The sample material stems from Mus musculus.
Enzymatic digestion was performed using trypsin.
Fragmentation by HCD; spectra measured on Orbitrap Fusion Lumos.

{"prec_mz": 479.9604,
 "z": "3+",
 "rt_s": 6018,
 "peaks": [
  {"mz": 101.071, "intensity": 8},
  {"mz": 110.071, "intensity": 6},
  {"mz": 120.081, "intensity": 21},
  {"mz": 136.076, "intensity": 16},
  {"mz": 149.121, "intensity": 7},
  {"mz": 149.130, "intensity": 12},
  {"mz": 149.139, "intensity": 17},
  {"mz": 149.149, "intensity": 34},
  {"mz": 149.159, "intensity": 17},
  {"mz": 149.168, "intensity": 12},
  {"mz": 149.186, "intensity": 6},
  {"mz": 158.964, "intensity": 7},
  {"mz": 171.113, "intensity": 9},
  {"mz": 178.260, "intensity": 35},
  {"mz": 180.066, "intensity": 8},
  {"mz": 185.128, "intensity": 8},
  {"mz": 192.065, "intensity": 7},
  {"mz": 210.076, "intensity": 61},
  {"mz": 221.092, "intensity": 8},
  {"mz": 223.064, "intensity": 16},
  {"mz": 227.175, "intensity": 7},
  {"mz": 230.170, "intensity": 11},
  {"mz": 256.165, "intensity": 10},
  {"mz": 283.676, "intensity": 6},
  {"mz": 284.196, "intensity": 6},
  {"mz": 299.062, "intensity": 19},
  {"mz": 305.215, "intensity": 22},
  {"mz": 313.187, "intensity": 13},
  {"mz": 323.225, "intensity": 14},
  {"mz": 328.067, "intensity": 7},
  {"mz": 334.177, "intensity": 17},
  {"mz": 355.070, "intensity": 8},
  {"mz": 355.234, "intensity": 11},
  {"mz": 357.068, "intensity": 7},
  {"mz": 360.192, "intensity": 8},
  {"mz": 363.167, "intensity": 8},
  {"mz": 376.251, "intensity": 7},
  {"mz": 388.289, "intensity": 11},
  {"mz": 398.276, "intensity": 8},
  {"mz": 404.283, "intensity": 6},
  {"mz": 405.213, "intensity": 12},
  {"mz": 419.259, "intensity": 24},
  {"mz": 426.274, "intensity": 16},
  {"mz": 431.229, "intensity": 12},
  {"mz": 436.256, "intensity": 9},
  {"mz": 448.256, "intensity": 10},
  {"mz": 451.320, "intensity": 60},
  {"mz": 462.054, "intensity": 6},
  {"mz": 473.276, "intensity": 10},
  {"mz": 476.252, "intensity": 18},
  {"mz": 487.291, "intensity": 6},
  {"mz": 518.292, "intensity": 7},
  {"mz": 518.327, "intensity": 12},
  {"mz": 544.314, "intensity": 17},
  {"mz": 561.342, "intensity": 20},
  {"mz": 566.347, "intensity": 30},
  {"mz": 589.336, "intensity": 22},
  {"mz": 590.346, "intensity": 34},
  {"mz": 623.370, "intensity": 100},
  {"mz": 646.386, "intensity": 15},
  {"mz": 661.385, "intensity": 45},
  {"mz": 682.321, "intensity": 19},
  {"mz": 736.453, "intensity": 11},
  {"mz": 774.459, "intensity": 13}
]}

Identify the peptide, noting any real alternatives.
YGLLAAILGDK[TMTpro] (very strong)

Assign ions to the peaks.
136.076,imm(Y)
221.092,b2
256.165,int LAA
283.676,y2++
284.196,int GLL
305.215,intact tag
334.177,b3
355.234,int GLLA
451.320,y1
518.292,b5
561.342,a6
566.347,y2
589.336,b6
623.370,y3
736.453,y4

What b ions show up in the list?
b2, b3, b5 and b6.

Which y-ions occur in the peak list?
y1, y2, y3 and y4.